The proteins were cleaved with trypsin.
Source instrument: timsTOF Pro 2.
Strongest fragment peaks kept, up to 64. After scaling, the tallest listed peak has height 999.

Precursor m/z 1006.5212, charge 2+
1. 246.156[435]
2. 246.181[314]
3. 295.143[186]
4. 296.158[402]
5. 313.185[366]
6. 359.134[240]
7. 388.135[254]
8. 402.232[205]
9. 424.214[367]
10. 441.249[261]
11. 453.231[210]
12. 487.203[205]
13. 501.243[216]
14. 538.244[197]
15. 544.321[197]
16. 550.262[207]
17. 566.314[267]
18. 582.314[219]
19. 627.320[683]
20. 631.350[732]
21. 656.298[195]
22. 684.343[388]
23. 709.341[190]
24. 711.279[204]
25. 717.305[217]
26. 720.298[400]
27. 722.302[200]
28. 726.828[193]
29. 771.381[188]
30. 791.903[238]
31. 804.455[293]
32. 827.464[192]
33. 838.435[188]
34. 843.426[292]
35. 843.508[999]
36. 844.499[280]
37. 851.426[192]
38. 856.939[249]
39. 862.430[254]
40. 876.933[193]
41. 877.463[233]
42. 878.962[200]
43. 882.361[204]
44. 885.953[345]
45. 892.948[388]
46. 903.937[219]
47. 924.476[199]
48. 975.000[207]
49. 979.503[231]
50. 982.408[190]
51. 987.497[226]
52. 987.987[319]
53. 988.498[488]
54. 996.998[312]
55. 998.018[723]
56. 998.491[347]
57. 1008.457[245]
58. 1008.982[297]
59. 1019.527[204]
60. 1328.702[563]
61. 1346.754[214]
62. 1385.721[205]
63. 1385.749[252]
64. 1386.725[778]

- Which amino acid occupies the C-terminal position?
  That is arginine (R).

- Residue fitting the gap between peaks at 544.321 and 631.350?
  The gap is 87.029, which matches serine (S), residue mass 87.032.

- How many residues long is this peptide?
  19 residues.

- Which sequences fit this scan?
  QLAAGWGPC(+57.02)EVLVSNALAR (very strong)

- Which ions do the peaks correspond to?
  * 246.156 = y2
* 544.321 = y5
* 631.350 = y6
* 843.508 = y8
* 1328.702 = y12
* 1385.721 = y13
* 885.953 = y17++
* 313.185 = b3
* 441.249 = b5
* 627.320 = b6
* 684.343 = b7
* 876.933 = y17-H2O++
* 296.158 = b3-NH3
* 424.214 = b5-NH3
* 998.018 = prec-NH3++

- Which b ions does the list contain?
  b3, b5, b6 and b7.

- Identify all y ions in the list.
  y2, y5, y6, y8, y12, y13 and y17.

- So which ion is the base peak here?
  Ion: y8. m/z: 843.508. Corresponds to the last 8 residues (LVSNALAR), charge 1+.

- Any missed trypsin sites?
  Missed sites: 0.